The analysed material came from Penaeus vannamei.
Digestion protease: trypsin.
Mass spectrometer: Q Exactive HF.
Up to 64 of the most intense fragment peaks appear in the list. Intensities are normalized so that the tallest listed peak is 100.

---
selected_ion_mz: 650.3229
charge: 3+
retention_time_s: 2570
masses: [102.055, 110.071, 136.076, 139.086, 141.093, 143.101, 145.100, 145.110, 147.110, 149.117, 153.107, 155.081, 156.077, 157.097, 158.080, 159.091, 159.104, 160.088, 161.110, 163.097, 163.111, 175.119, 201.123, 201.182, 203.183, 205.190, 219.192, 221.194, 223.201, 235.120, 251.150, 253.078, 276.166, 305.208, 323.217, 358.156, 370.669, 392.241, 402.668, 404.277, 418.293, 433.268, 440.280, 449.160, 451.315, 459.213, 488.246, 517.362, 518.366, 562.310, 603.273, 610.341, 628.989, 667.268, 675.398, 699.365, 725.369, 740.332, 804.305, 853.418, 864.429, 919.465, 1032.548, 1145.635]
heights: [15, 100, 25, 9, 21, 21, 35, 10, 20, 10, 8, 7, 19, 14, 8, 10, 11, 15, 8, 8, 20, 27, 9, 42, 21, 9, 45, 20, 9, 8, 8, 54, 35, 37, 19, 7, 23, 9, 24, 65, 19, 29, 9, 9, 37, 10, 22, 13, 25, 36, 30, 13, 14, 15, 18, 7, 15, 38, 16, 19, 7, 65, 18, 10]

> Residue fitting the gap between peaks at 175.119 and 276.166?
The residue mass of threonine (T) is 101.048, which matches the gap of 101.047.

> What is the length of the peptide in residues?
The peptide has 13 residues.

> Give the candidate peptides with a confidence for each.
(itraq8)-QELEDILHDM(ox)ETR
Match confidence: confident, 99%

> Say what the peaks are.
* 102.055 = E immonium
* 110.071 = H immonium
* 175.119 = y1
* 276.166 = y2
* 370.669 = y6-CH4SO²⁺
* 402.668 = y6²⁺
* 433.268 = b1
* 459.213 = y7²⁺
* 488.246 = y4-CH4SO
* 562.310 = b2
* 603.273 = y5-CH4SO
* 628.989 = prec-CH4SO³⁺
* 667.268 = y5
* 675.398 = b3
* 699.365 = b9²⁺
* 740.332 = y6-CH4SO
* 853.418 = y7-CH4SO
* 919.465 = b5
* 1032.548 = b6
* 1145.635 = b7

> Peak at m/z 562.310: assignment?
Peak at m/z 562.310, assigned b2: the first 2 residues (QE), charge 1+.